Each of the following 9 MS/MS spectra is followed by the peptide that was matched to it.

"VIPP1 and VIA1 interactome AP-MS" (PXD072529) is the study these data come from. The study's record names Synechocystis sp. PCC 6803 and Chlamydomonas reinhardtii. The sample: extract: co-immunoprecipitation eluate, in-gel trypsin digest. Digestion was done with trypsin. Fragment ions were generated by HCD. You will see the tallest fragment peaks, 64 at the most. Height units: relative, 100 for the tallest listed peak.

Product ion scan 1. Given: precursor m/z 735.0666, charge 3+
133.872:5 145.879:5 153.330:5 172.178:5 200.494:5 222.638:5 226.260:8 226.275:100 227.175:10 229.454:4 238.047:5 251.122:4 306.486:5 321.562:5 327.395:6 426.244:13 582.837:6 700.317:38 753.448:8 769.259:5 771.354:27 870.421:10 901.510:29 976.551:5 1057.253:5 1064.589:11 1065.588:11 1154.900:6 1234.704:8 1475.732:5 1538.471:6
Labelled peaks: b2 at 227.175, y4 at 426.244, y7 at 700.317, b8 at 753.448, y8 at 771.354, y9 at 870.421, b11 at 1064.589, b11 isotope at 1065.588, b13 at 1234.704
Ranking: {"LLVLGGEAPVDVAVVAGGC[Carbamidomethyl]PPGR": "highly likely"}

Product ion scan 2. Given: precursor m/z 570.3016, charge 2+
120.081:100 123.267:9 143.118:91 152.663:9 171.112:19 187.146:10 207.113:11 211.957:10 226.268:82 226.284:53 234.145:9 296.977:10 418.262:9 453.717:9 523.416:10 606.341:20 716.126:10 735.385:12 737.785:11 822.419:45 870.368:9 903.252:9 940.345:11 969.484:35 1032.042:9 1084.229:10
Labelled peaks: immonium F at 120.081, a2 at 143.118, b2 at 171.112, y2 at 234.145, y4 at 418.262, y6 at 606.341, y7 at 735.385, y8 at 822.419, y9 at 969.484
Ranking: {"GIFSETSAISK": "almost certain"}

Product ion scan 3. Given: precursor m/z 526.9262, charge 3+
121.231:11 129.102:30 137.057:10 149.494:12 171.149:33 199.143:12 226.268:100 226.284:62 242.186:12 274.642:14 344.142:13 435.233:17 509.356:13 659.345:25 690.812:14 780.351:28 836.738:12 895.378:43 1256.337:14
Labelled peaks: a2 at 171.149, b2 at 199.143, VED internal at 344.142, y3 at 435.233, y11++ at 690.812, y6 at 780.351, y7 at 895.378
Ranking: {"VVEDLKDESEPYR": "highly likely"}

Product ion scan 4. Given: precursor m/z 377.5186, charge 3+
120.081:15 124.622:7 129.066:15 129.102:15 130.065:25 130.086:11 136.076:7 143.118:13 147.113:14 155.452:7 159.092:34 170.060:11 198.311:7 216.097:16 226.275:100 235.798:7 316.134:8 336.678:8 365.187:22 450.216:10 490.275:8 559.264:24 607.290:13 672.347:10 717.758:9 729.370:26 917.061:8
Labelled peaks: y1-H2O at 129.102, y1-NH3 at 130.086, y1 at 147.113, immonium W at 159.092, b2 at 216.097, y6++ at 336.678, y3 at 365.187, y5 at 559.264, y6 at 672.347, y7 at 729.370
Ranking: {"TNWGIGHSMK": "almost certain"}

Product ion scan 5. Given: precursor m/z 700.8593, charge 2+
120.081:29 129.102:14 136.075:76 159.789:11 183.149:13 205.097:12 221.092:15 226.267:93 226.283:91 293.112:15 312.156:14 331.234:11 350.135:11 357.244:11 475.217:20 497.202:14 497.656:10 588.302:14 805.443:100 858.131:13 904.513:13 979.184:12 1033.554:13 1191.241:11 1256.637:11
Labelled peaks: immonium F at 120.081, y1-H2O at 129.102, immonium Y at 136.075, b2 at 205.097, GY internal at 221.092, YE internal at 293.112, PVD internal at 312.156, y3 at 331.234, GYE internal at 350.135, PVDY internal at 475.217, b4 at 497.202, PVDYL internal at 588.302, y7 at 805.443, y8 at 904.513, y9 at 1033.554
Ranking: {"FGYEVPVDYLAK": "highly likely"}

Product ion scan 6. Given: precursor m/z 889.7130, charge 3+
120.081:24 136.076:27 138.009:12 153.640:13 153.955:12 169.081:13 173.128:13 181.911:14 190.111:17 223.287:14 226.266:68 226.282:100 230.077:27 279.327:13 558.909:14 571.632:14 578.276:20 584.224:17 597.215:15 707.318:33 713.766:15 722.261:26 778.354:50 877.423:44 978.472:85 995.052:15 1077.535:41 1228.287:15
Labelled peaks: immonium F at 120.081, immonium Y at 136.076, b2 at 230.077, y5 at 578.276, b10++ at 597.215, y6 at 707.318, b12++ at 722.261, y7 at 778.354, y8 at 877.423, y9 at 978.472, y10 at 1077.535
Ranking: {"NDDEDAKEEM[Oxidation]YSFVTVAEDQSTK": "highly likely"}

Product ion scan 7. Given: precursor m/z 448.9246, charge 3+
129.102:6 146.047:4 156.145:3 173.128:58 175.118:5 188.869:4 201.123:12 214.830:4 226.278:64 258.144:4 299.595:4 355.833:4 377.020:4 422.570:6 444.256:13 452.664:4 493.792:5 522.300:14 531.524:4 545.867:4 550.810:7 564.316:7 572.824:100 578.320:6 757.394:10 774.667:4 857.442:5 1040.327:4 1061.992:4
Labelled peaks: a2 at 173.128, y1 at 175.118, b2 at 201.123, VTG internal at 258.144, y4 at 444.256, y9++ at 493.792, y10++ at 522.300, y11-NH3++ at 564.316, y11++ at 572.824, y7-NH3 at 757.394
Ranking: {"TVTGVLSSRPTAR": "highly likely"}

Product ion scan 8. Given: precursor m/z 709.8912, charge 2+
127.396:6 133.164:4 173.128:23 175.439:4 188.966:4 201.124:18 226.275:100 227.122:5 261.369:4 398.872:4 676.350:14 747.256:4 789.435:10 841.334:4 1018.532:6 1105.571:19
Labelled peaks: a2 at 173.128, b2 at 201.124, y6 at 676.350, y7 at 789.435, y9 at 1018.532, y10 at 1105.571
Ranking: {"SIISTQLGTELEK": "highly likely"}

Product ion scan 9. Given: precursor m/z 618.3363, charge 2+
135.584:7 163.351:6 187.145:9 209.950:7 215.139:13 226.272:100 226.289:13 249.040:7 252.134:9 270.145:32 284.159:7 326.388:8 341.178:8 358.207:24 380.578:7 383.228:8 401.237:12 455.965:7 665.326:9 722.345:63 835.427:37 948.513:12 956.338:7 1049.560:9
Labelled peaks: TL-CO internal at 187.145, TL internal at 215.139, b3-H2O at 270.145, y3-NH3 at 341.178, y3 at 358.207, b4-H2O at 383.228, b4 at 401.237, y6 at 665.326, y7 at 722.345, y8 at 835.427, y9 at 948.513, y10 at 1049.560
Ranking: {"VSTLIGYGSPNK": "almost certain"}